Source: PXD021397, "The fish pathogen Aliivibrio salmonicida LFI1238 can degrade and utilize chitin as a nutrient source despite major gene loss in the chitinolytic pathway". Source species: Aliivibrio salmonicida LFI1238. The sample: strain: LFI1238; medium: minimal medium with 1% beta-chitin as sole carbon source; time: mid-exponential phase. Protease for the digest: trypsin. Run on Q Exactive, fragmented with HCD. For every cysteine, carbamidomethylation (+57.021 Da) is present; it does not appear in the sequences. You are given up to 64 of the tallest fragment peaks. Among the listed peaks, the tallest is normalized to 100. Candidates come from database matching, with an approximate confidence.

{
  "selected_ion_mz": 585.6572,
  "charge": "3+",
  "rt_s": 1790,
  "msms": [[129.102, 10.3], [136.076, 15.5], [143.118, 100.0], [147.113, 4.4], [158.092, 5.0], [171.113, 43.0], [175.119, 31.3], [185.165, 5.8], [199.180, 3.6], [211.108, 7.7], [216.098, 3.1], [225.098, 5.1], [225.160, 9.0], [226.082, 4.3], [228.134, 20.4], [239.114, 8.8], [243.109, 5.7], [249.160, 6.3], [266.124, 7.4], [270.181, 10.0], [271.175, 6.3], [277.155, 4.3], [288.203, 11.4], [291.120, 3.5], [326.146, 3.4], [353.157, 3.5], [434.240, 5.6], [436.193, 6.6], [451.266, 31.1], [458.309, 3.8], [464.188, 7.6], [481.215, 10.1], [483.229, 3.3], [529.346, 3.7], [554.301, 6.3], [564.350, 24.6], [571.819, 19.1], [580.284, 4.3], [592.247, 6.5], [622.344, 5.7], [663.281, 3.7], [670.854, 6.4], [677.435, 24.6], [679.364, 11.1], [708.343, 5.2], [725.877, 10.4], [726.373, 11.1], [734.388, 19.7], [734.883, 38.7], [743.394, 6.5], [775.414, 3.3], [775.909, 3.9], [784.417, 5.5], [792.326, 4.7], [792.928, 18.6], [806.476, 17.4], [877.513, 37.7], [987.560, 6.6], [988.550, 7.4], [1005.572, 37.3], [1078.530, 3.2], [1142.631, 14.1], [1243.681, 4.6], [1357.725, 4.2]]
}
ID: GLVQNTHQAELLYIR
Confidence: near certain
PTMs: none; Formula: C78H127N23O23; Calculated mass: 1753.9475 Da; Mass error: +1.3 ppm; Share of listed intensity explained: 82%; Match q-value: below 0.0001; Observed mass: 1753.950 Da; Stretches of unproven order: G1-L2
Labelled peaks: Y immonium at 136.076 | a2 at 143.118 | y1-NH3 at 158.092 | b2 at 171.113 | y1 at 175.119 | NT internal at 216.098 | VQ internal at 228.134 | TH internal at 239.114 | QN internal at 243.109 | LY-CO internal at 249.160 | HQ internal at 266.124 | b3 at 270.181 | y2-NH3 at 271.175 | LY internal at 277.155 | y2 at 288.203 | NTH internal at 353.157 | y3-NH3 at 434.240 | y3 at 451.266 | QNTH internal at 481.215 | y4 at 564.350 | y9 2+ at 571.819 | y10 2+ at 622.344 | y11-NH3 2+ at 670.854 | y5 at 677.435 | y11 2+ at 679.364 | b13 2+ at 734.388 | y12-NH3 2+ at 734.883 | y12 2+ at 743.394 | y13-NH3 2+ at 784.417 | y13 2+ at 792.928 | y6 at 806.476 | y7 at 877.513 | y8-H2O at 987.560 | y8-NH3 at 988.550 | y8 at 1005.572 | b10 at 1078.530 | y9 at 1142.631 | y10 at 1243.681 | y11 at 1357.725